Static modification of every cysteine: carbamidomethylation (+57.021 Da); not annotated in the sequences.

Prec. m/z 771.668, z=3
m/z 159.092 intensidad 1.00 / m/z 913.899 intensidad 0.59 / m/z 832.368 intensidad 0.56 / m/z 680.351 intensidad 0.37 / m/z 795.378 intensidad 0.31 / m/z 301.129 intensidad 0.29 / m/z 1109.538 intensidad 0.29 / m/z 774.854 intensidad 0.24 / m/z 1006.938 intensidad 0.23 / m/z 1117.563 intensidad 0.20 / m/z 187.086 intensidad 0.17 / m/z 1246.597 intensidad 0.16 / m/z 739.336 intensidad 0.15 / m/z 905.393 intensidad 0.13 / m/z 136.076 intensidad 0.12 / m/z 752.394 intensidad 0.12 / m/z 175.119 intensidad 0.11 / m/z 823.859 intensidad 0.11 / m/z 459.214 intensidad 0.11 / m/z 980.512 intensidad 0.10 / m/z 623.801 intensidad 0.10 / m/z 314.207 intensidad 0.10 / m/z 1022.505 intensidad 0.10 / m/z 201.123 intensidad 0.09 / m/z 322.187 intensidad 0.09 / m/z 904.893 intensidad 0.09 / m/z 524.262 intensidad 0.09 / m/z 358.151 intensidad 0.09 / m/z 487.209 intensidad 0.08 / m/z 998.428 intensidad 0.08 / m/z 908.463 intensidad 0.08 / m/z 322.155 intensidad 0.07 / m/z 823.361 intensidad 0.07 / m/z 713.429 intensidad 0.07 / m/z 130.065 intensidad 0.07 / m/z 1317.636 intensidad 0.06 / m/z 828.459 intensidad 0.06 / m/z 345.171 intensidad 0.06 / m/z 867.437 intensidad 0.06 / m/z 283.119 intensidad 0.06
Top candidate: GGWWYN[Deamidated]ACAHSNLN[Deamidated]GVWYR
Probability: 0.99
Elemental formula: C106H137N29O29S
Calculated mass: 2311.9858 Da
Matched intensity: 81%
Bond coverage: 14 of 18
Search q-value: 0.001
Labelled peaks:
mz,ion
175.119,y1+
524.262,y3+
680.351,y5+
795.378,y6+
908.463,y7+
1022.505,y8+
1109.538,y9+
1246.597,y10+
623.801,y10++
1317.636,y11+
739.336,y12++
774.854,y13++
832.368,y14++
913.899,y15++
1006.938,y16++
301.129,b3+
487.209,b4+
823.361,y14-H2O++
823.859,y14-NH3++
904.893,y15-H2O++
905.393,y15-NH3++
998.428,y16-NH3++
283.119,b3-H2O+
459.214,a4+
136.076,Imm-Y
159.092,Imm-W

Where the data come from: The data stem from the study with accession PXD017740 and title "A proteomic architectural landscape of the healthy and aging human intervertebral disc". The sample comes from Homo sapiens. Sample details: material: intervertebral disc; extract: 4M guanidine hydrochloride extract, tryptic peptides; fraction: high pH reversed-phase fraction 2. Cleaved with trypsin. Fragmentation by HCD; spectra measured on Orbitrap Fusion Lumos.